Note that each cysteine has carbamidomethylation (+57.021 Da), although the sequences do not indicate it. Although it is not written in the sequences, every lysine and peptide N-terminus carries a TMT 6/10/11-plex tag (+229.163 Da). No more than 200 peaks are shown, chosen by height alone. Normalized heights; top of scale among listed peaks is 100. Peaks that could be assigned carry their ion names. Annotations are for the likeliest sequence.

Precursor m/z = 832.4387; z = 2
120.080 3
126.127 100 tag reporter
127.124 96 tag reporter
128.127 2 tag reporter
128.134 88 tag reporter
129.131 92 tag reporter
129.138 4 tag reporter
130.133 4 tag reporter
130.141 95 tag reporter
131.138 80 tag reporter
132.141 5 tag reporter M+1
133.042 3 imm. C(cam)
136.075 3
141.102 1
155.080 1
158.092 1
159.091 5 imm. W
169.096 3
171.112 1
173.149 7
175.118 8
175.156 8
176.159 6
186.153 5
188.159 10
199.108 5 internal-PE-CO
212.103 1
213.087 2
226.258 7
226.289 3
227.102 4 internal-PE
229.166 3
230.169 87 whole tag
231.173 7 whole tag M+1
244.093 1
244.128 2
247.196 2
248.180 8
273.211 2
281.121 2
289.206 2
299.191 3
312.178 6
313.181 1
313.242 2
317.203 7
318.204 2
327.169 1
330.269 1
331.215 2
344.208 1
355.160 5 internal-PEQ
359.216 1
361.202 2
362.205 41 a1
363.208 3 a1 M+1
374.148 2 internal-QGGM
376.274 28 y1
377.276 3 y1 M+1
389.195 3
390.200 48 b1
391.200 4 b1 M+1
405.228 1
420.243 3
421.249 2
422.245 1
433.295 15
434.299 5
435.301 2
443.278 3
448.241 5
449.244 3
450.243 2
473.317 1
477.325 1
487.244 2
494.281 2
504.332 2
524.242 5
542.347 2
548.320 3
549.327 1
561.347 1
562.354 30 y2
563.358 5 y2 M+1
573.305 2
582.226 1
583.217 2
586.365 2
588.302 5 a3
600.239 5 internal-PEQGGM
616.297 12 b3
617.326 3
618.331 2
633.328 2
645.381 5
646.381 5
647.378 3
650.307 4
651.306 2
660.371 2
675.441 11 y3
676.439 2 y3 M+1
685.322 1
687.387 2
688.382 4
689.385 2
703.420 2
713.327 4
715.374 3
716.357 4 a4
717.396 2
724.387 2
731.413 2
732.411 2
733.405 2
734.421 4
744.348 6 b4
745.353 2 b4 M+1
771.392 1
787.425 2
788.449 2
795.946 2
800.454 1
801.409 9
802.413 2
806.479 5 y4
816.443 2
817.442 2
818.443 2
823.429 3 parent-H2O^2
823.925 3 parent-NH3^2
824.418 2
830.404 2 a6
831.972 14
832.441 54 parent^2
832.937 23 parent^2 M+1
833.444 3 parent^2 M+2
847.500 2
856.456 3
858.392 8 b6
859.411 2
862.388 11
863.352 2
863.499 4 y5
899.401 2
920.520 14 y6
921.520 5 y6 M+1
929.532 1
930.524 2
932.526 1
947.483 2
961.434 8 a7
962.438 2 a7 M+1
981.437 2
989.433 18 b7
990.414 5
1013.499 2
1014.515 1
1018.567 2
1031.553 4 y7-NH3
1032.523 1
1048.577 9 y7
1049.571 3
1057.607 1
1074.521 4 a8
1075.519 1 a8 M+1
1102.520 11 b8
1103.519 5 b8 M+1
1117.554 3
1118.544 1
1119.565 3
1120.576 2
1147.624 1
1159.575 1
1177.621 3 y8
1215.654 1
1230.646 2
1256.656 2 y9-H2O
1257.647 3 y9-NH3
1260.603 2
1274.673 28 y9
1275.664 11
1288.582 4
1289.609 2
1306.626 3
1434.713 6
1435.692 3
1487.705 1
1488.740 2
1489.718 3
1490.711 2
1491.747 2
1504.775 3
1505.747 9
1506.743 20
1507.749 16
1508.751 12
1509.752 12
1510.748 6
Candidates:
1. CPEQGGMIWK (prob. 99%)
PTMs: only the fixed ones; Molecular formula: C68[13C]8H120N16[15N]2O19S2; Matched intensity: 70%; Backbone bonds with an ion: 9 of 9; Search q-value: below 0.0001; Protein match: C1GALT1-specific chaperone 1 (C1GALT1C1, Q96EU7); Taxon: Homo sapiens; Observed mass: 1662.863 Da

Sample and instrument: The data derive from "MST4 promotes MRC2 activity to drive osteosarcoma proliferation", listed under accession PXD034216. Biological source: Homo sapiens. Conditions of this sample: strain: SaOS-2; material: osteosarcoma cells; tmt mix: MST4 overexpression and empty vector control, three replicates each. The proteins were cleaved with trypsin. Spectra were acquired by HCD fragmentation; the instrument was Orbitrap Fusion.